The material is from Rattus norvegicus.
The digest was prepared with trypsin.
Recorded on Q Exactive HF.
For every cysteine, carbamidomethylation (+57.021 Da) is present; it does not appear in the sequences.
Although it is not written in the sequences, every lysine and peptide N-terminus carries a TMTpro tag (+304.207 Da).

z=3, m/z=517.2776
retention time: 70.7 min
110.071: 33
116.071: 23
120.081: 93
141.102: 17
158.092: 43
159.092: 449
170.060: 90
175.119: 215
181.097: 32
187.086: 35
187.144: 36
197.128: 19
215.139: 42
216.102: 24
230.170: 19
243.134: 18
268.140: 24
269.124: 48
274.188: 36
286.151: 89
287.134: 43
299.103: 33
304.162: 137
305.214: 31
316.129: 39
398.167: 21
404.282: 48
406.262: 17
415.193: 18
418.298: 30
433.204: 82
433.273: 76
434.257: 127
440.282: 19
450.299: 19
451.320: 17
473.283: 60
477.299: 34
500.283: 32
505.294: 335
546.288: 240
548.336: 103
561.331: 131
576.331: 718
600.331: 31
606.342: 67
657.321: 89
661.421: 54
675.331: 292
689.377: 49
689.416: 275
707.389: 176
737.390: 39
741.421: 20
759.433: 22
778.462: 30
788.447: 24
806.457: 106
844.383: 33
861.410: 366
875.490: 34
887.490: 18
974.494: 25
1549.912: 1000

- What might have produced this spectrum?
  1. EAAIWELEER (prob. 99%)

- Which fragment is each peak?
  y1-NH3 158.09; W immonium 159.09; y1 175.12; int EL-CO 215.14; int EL 243.13; y2-H2O 286.15; y2-NH3 287.13; y2 304.16; intact tag 305.21; int WE 316.13; a1 406.26; y3-H2O 415.19; y3 433.20; b1 434.26; a2 477.30; b2 505.29; y4 546.29; a3 548.34; b3 576.33; y5-H2O 657.32; a4 661.42; y5 675.33; b4 689.42; y6-NH3 844.38; y6 861.41; b5 875.49; y7 974.49